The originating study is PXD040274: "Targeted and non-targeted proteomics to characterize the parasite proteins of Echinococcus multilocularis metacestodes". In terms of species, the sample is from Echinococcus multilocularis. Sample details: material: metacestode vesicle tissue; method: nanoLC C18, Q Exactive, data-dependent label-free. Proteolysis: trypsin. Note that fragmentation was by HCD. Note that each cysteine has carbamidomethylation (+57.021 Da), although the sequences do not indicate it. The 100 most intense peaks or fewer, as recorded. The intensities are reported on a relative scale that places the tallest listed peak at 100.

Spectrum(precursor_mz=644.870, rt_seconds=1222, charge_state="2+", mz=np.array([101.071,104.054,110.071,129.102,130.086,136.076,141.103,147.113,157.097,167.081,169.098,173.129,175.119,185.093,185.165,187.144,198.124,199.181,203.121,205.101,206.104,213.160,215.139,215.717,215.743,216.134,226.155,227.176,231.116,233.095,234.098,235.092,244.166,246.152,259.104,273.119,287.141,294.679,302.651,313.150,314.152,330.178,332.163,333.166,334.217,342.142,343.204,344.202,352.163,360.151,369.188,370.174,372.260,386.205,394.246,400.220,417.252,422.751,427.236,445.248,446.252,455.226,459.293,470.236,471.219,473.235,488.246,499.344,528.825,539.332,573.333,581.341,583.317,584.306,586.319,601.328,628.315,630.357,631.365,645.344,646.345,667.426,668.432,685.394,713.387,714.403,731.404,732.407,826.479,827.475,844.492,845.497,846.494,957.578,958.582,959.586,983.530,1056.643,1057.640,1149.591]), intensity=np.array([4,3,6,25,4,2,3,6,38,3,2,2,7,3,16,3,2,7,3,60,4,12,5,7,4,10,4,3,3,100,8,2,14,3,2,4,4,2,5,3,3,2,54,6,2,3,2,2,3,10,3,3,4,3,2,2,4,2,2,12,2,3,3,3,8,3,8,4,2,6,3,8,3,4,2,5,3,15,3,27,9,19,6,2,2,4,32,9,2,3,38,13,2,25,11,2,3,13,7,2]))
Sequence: TMVIITGNSKPK, probability 99%
Modified residues: none
Cleavages seen: 10 of 11
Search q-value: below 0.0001
Source protein: Profilin (EmuJ_000122100, A0A087VYZ7)
Protein positions: 90-101
Measured neutral mass: 1287.725 Da
Annotated peaks:
147.11 y1
244.17 y2
372.26 y3
459.29 y4
573.33 y5
630.36 y6
731.40 y7
844.49 y8
422.75 y8 2+
957.58 y9
1056.64 y10
528.83 y10 2+
233.10 b2
332.16 b3
445.25 b4
129.10 y1-H2O
130.09 y1-NH3
226.16 y2-H2O
826.48 y8-H2O
314.15 b3-H2O
427.24 b4-H2O
205.10 a2
417.25 a4
185.17 int. VI-CO
187.14 int. IT-CO
198.12 int. SK-H2O
199.18 int. II-CO
203.12 int. MV-CO
213.16 int. VI
215.14 int. IT
216.13 int. SK
227.18 int. II
231.12 int. MV
259.10 int. GNS
273.12 int. TGN
330.18 int. NSK
344.20 int. MVI
360.15 int. TGNS
386.21 int. ITGN
104.05 imm(M)
206.10 a2 13C
234.10 b2 13C
333.17 b3 13C
446.25 b4 13C
631.37 y6 13C
732.41 y7 13C
845.50 y8 13C
846.49 y8 13C2
958.58 y9 13C
959.59 y9 13C2
1057.64 y10 13C